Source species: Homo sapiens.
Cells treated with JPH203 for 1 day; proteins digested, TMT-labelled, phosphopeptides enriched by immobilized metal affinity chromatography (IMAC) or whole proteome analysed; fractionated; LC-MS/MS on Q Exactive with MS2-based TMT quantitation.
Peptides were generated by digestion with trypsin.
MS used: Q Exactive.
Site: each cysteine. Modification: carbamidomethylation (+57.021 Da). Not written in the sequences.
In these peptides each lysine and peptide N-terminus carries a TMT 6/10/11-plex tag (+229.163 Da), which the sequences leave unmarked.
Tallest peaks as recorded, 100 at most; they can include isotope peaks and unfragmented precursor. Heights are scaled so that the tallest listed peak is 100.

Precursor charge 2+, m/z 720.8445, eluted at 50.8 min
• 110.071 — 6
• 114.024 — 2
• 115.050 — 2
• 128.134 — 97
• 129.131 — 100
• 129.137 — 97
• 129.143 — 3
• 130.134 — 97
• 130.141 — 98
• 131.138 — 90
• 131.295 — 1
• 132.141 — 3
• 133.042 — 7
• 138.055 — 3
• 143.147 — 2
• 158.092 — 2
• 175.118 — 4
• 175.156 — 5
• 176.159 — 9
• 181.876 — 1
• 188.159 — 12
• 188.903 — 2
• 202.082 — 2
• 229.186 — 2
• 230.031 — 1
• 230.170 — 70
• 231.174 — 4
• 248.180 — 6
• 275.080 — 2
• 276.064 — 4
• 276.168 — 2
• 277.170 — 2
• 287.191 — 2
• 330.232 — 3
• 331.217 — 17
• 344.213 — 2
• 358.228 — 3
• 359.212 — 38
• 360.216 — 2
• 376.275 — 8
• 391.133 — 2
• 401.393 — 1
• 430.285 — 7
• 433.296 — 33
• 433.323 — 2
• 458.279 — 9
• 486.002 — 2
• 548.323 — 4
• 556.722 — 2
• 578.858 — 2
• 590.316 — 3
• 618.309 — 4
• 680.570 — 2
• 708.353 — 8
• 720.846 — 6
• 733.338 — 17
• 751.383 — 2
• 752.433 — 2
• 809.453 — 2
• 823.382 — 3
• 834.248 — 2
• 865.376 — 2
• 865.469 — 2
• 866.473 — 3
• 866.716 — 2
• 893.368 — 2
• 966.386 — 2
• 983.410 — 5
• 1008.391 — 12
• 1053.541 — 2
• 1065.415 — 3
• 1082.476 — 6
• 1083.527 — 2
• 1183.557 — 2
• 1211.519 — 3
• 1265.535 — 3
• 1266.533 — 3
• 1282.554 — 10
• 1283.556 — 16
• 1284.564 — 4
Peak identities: 129.131 reporter ion | 130.141 reporter ion | 128.134 reporter ion | 130.134 reporter ion | 129.137 reporter ion | 131.138 reporter ion | 230.170 intact tag | 359.212 b1 | 433.296 y2 | 331.217 a1 | 733.338 b4 | 1008.391 b6 | 458.279 b2 | 376.275 y1 | 708.353 y4 | 430.285 a2 | 133.042 Imm-C(cam) | 1082.476 y7 | 720.846 precursor++ | 983.410 y6 | 548.323 y3 | 276.064 internal-CD | 618.309 b3 | 231.174 intact tag isotope | 823.382 y5 | 590.316 a3 | 132.141 reporter ion isotope | 1065.415 b7 | 129.143 reporter ion | 360.216 b1 isotope | 865.376 a5 | 893.368 b5 | 966.386 y6-NH3
Leading candidate: EVCDCN(deam)GK - high, 99%
PTMs: deamidation on N6; Chemical formula: C52[13C]8H99N13[15N]2O21S2; Matched intensity: 85%; Source protein: Laminin subunit gamma-2 (LAMC2, Q13753); Species: Homo sapiens; Measured neutral mass: 1439.674 Da; Residues the ladder does not order: none